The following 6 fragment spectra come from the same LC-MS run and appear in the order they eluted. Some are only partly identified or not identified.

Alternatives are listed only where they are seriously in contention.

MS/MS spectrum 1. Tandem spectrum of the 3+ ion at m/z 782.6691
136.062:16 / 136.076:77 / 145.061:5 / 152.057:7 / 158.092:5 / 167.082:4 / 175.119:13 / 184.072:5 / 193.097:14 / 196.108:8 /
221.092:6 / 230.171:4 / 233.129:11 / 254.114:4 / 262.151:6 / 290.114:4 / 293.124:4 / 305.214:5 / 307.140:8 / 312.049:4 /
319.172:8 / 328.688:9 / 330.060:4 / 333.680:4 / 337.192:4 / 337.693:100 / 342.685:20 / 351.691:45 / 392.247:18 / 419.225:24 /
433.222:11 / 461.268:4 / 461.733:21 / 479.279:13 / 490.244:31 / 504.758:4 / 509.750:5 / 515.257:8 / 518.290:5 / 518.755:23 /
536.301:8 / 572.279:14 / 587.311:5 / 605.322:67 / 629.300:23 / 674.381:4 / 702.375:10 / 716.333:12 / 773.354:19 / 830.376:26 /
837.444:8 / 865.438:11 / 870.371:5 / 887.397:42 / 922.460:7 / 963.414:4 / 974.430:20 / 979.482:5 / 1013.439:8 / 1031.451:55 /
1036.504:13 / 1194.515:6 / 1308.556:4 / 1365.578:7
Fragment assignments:
m/z 136.076: imm Y
m/z 392.247: b1
m/z 175.119: y1
m/z 479.279: b2
m/z 536.301: b3
m/z 319.172: y3
m/z 262.151: y2
m/z 518.290: b3-H2O
m/z 305.214: cleaved tag
m/z 870.371: b17++
m/z 158.092: y1-NH3
m/z 461.268: b2-H2O
Likeliest peptide: (+304.21)-SSGGGSRGGSSSGGGGY(+79.97)SSGGGSR [30%] or (+304.21)-SSGGGSRGGSSSGGGGYSS(+79.97)GGGSR [15%] or (+304.21)-SSGGGSRGGSSSGGGGYS(+79.97)SGGGSR [10%] or (+304.21)-SSGGGS(+79.97)RGGSSSGGGGYSSGGGSR [5%]
Positional isomers that this scan does not fully resolve.
Precursor neutral mass: 2344.985 Da

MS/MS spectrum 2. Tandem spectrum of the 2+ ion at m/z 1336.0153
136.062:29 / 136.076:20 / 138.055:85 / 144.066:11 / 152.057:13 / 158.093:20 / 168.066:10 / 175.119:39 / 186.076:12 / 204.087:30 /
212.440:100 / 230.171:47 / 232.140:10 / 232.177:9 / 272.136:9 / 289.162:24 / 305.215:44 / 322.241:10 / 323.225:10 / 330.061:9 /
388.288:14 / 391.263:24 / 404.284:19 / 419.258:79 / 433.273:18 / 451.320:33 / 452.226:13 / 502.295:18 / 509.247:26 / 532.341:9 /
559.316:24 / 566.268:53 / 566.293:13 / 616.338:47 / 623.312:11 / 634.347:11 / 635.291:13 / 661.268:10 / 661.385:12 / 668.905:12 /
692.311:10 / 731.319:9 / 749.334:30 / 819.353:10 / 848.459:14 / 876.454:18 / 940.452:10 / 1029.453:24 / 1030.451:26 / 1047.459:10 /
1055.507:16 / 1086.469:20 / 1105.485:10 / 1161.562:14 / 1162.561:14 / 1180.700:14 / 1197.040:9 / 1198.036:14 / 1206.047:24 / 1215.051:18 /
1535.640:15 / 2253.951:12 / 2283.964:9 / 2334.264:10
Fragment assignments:
m/z 419.258: b1
m/z 566.268: y6
m/z 616.338: b4-CH4SO
m/z 305.215: cleaved tag
m/z 175.119: y1
m/z 749.334: y9-H3PO4
m/z 509.247: y5
m/z 391.263: a1
m/z 559.316: b3-CH4SO
m/z 289.162: y3
m/z 136.076: imm Y
m/z 158.093: y1-NH3
m/z 502.295: b2-CH4SO
m/z 876.454: b6-CH4SO
m/z 1162.561: b10-CH4SO iso1
m/z 1161.562: b10-CH4SO
m/z 635.291: y7-H3PO4
m/z 566.293: b2
m/z 452.226: y4
m/z 623.312: b3
m/z 940.452: b6
m/z 1047.459: y13-H3PO4
m/z 692.311: y8-H3PO4
m/z 232.140: y2
m/z 272.136: y3-NH3
Likeliest peptide: (+304.21)-NM(+15.99)GGPYGGGNY(+79.97)GPGGSGGS(+79.97)GGYGGR at M+1 [60%] or (+304.21)-NM(+15.99)GGPYGGGNYGPGGS(+79.97)GGS(+79.97)GGYGGR at M+1 [15%] or (+304.21)-NM(+15.99)GGPY(+79.97)GGGNYGPGGSGGS(+79.97)GGYGGR at M+1 [15%]
Positional isomers that this scan does not fully resolve.
Source protein: Heterogeneous nuclear ribonucleoproteins A2/B1 (Hnrnpa2b1, O88569)
Precursor neutral mass: 2670.016 Da (M+1 peak)

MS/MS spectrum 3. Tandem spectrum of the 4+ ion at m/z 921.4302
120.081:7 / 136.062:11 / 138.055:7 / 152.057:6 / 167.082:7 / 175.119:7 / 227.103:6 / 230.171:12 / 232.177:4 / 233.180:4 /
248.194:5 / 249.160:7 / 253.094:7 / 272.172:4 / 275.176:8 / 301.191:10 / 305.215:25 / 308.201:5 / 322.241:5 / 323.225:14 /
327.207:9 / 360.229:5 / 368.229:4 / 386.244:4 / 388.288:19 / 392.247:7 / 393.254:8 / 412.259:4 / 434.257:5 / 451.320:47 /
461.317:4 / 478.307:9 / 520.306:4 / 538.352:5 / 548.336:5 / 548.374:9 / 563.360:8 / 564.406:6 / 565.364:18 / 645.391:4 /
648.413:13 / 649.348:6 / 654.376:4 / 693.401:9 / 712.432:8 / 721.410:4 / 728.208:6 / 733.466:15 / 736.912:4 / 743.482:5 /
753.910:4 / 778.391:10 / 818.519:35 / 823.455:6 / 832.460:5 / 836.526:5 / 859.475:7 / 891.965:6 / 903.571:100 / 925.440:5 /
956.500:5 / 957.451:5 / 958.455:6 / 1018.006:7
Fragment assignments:
m/z 451.320: y1
m/z 305.215: cleaved tag
m/z 565.364: y2
m/z 778.391: b4
m/z 712.432: y3
m/z 1018.006: b12-NH3++
m/z 120.081: imm F
m/z 392.247: b1
m/z 649.348: b3
m/z 956.500: y5
m/z 548.336: y2-NH3
m/z 645.391: internal PK(+304.21)D
m/z 520.306: b2
m/z 654.376: b6++
Likeliest peptide: (+304.21)-SQEEPK(+304.21)DTFEHDPS(+79.97)ES(+79.97)IDEFNK(+304.21) at M+2 [45%] or (+304.21)-SQEEPK(+304.21)DT(+79.97)FEHDPS(+79.97)ESIDEFNK(+304.21) at M+2 [25%] or (+304.21)-SQEEPK(+304.21)DT(+79.97)FEHDPSES(+79.97)IDEFNK(+304.21) at M+2 [20%]
Positional isomers that this scan does not fully resolve.
Source protein: Bcl-2-associated transcription factor 1 (Bclaf1, Q8K019)
Precursor neutral mass: 3681.692 Da (M+2 peak)

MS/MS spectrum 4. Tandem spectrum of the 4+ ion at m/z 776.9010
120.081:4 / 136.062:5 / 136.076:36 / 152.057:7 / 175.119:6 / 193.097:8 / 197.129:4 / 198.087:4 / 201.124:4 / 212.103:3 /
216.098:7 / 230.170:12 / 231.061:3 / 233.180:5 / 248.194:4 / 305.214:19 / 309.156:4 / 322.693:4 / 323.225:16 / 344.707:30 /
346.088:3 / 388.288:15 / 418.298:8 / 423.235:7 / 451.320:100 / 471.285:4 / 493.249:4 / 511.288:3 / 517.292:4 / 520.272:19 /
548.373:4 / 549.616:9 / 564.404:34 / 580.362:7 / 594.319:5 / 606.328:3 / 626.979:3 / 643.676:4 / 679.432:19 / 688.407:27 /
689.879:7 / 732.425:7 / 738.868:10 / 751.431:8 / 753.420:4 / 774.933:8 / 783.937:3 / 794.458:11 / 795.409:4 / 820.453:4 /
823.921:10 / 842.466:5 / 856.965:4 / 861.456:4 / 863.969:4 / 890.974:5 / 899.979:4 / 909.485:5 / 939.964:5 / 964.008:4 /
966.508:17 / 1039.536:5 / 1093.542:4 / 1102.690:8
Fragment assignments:
m/z 451.320: y1
m/z 136.076: imm Y
m/z 564.404: y2
m/z 344.707: b4-H3PO4++
m/z 688.407: b4-H3PO4
m/z 520.272: b6++
m/z 679.432: y3
m/z 305.214: cleaved tag
m/z 966.508: y6
m/z 794.458: y4
m/z 738.868: b11++
m/z 823.921: b13++
m/z 549.616: b13+++
m/z 774.933: b13-H3PO4++
m/z 216.098: internal SQ
m/z 689.879: b11-H3PO4++
m/z 909.485: y5
m/z 1039.536: b6
m/z 939.964: b15-H2O++
m/z 795.409: b12++
m/z 899.979: b15-H3PO4++
m/z 964.008: b16-H3PO4++
m/z 198.087: internal SQ-H2O
m/z 471.285: b6-H3PO4++
m/z 231.061: internal DD
m/z 346.088: internal DDD
Likeliest peptide: (+304.21)-RGTS(+79.97)PRPPEGGLGYSQLGDDDLK(+304.21) at M+1 [95%]
Molecular formula: C118[13C]14H214N33[15N]4O46P
Cleavages seen: 10 of 22
Source protein: Cyclin-dependent kinase 11B (Cdk11b, P24788)
Precursor neutral mass: 3103.575 Da (M+1 peak)

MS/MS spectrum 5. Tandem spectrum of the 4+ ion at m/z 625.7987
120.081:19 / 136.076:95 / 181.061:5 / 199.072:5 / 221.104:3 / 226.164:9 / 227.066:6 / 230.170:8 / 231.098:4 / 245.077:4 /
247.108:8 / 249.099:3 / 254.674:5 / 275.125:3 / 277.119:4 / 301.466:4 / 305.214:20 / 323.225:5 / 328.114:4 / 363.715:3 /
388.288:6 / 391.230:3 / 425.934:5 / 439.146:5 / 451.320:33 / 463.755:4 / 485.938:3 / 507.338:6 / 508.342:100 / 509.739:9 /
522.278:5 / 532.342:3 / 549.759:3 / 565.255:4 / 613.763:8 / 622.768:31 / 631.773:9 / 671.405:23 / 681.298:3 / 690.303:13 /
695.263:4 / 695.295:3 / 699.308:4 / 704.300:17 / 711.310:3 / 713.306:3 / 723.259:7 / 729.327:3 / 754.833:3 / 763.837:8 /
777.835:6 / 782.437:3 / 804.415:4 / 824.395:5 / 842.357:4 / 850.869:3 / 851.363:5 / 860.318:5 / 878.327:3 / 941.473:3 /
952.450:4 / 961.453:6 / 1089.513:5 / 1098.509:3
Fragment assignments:
m/z 508.342: y2
m/z 136.076: imm Y
m/z 451.320: y1
m/z 622.768: b10-H2O++
m/z 671.405: y3
m/z 305.214: cleaved tag
m/z 120.081: imm F
m/z 704.300: b11-H2O++
m/z 226.164: y1++
m/z 631.773: b10++
m/z 723.259: b6-H2O
m/z 777.835: b12-H2O++
m/z 227.066: b2-H2O
m/z 851.363: b13++
m/z 522.278: internal HLRD
m/z 254.674: y2++
m/z 860.318: b7-H2O
m/z 842.357: b13-H2O++
m/z 231.098: internal TE
m/z 277.119: internal FE
m/z 245.077: b2
m/z 328.114: b3-H2O
m/z 565.255: b9-H2O++
m/z 782.437: y4-NH3
m/z 275.125: internal HH
m/z 878.327: b7
m/z 713.306: b11++
Likeliest peptide: EDTEEHHLRDYFEQYGK(+304.21) [99%]
Molecular formula: C104[13C]7H159N27[15N]2O37
Cleavages seen: 8 of 16
Source protein: Heterogeneous nuclear ribonucleoprotein A1 (Hnrnpa1, P49312)
Precursor neutral mass: 2499.166 Da

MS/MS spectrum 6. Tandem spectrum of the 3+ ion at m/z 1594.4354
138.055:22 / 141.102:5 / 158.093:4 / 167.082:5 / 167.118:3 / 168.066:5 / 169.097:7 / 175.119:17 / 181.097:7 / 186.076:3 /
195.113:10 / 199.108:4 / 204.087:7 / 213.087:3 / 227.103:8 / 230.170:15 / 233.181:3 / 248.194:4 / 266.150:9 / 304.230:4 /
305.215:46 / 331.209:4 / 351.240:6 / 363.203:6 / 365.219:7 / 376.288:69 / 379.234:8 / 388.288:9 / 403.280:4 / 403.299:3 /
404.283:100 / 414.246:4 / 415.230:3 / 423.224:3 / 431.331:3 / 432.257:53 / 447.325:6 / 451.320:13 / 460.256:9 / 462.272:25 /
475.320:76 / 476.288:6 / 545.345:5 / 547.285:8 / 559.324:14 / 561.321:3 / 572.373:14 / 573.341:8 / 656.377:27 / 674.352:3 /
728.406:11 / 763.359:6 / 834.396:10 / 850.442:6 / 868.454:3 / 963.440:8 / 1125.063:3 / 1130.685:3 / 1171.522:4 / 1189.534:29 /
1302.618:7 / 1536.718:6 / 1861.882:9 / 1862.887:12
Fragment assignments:
m/z 404.283: b1
m/z 475.320: b2
m/z 376.288: a1
m/z 432.257: y4
m/z 305.215: cleaved tag
m/z 1189.534: y11
m/z 175.119: y1
m/z 572.373: b3
m/z 1862.887: y17 iso1
m/z 834.396: y8
m/z 195.113: internal PP
m/z 460.256: internal PPPPA
m/z 266.150: internal APP
m/z 1861.882: y17
m/z 547.285: y5
m/z 379.234: internal PPAL
m/z 963.440: y9
m/z 227.103: internal PE
m/z 573.341: internal PPPPAL
m/z 1302.618: y12
m/z 169.097: internal AP
m/z 363.203: internal APPP
m/z 476.288: internal PPPAL
m/z 1536.718: y14
m/z 763.359: y7
m/z 447.325: a2
m/z 141.102: internal AP-CO
m/z 414.246: y4-H2O
m/z 199.108: internal PE-CO
m/z 331.209: y3
m/z 1171.522: y11-H2O
m/z 158.093: y1-NH3
m/z 213.087: internal PD
m/z 167.118: internal PP-CO
m/z 415.230: y4-NH3
m/z 1130.685: b9-H3PO4
Likeliest peptide: (+304.21)-VAPPPPALT(+79.97)PDSQTVDSSC(+57.02)K(+304.21)T(+79.97)PEVSFLPEEASEDTGVR at M+2 [30%] or (+304.21)-VAPPPPALT(+79.97)PDSQTVDS(+79.97)SC(+57.02)K(+304.21)TPEVSFLPEEASEDTGVR at M+2 [10%] or (+304.21)-VAPPPPALT(+79.97)PDS(+79.97)QTVDSSC(+57.02)K(+304.21)TPEVSFLPEEASEDTGVR at M+2 [10%] or (+304.21)-VAPPPPALT(+79.97)PDSQTVDSS(+79.97)C(+57.02)K(+304.21)TPEVSFLPEEASEDTGVR at M+2 [10%]
Positional isomers that this scan does not fully resolve.
Precursor neutral mass: 4780.284 Da (M+2 peak)

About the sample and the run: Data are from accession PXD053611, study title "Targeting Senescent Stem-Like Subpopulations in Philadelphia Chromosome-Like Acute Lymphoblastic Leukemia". The sample under study is from Mus musculus. The study looks for mechanisms of therapeutic escape in CRLF2-rearranged Ph-like acute lymphoblastic leukemia patient-derived xenografts treated in vivo with the JAK inhibitor ruxolitinib. Leukemia cells harvested at five treatment timepoints from two xenograft models were combined in one TMT16 phosphoproteomics pool. The pool was fractionated, and each run is one fraction. Digestion enzyme: trypsin. Instrument: Q Exactive HF; fragmentation: HCD.